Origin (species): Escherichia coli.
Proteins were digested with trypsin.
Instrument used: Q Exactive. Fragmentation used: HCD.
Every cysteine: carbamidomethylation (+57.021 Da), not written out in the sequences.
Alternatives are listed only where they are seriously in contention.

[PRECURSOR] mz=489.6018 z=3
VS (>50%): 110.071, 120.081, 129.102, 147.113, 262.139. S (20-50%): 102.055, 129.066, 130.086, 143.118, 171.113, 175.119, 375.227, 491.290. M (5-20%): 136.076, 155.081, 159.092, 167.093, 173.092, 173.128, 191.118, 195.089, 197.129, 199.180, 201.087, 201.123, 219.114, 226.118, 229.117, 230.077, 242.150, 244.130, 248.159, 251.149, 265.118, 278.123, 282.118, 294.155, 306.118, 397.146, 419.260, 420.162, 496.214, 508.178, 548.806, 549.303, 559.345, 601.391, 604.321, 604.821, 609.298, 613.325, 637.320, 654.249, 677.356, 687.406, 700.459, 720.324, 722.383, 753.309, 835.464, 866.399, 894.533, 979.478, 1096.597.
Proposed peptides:
1) IGAEN(deam)SGHVILLDK - 0.99
Modifications: deamidation on N5 | Precursor error: +4.0 ppm | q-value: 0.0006 | Neutral mass: 1465.784 Da
Peak identities:
  102.06 imm(E)
  110.07 imm(H)
  129.07 int(GA)
  129.10 y1-H2O
  130.09 y1-NH3
  143.12 a2
  147.11 y1
  167.09 int(GH-CO)
  171.11 b2
  173.09 int(AE-CO)
  195.09 int(GH)
  201.09 int(AE)
  201.12 int(LD-CO)
  229.12 int(LD)
  242.15 b3
  244.13 y2-H2O
  262.14 y2
  282.12 int(SGH)
  294.16 int(GHV)
  375.23 y3
  397.15 int(N(deam)SGH)
  419.26 y7^2+
  491.29 y9^2+
  548.81 y10^2+
  549.30 y10^2+ isotope
  601.39 y5
  604.32 y11-H2O^2+
  604.82 y11-H2O^2+ isotope
  613.33 y11^2+
  677.36 y13^2+
  700.46 y6
  866.40 b9
  894.53 y8
  979.48 b10
  1096.60 y10